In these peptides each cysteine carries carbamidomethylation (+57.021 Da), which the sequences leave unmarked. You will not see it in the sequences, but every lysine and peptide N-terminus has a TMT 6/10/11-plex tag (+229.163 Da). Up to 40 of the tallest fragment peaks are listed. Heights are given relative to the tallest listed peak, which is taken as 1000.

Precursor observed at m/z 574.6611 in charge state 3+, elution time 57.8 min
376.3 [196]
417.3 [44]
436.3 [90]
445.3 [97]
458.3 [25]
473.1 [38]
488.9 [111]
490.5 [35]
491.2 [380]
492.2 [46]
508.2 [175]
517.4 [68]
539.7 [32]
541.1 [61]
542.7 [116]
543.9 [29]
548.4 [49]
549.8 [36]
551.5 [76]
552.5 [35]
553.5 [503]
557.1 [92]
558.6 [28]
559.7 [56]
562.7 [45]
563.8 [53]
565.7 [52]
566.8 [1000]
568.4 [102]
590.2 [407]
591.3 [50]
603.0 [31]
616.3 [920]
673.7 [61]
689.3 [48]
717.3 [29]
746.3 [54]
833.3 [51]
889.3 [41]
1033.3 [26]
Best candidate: DSVASTVSGVVDK
Confidence: almost certain
Other possibilities: none
Error: +0.1 ppm; Bond coverage: 5 of 12; From protein: Perilipin-2 (Plin2, P43883); Protein positions: 128-140; Taxon: Mus musculus; Observed mass: 1720.961 Da; Residues whose order the peaks leave open: D1-V7, G9-V10
Labelled peaks: 566.8 (b10^2); 616.3 (b11^2); 590.2 (y3); 491.2 (y2); 376.3 (y1); 508.2 (b9-H2O^2 or y8-H2O^2); 488.9 (b8^2); 445.3 (b7^2); 436.3 (b7-H2O^2); 673.7 (b12^2); 746.3 (y5); 833.3 (y6); 591.3 (y3 iso1); 492.2 (y2 iso1); 417.3 (y6^2); 889.3 (b7); 473.1 (y2-H2O)

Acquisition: The sample comes from Mus musculus. The digesting enzyme was trypsin. Dissociation method: CID. Fragment m/z values are accurate only to about 0.5.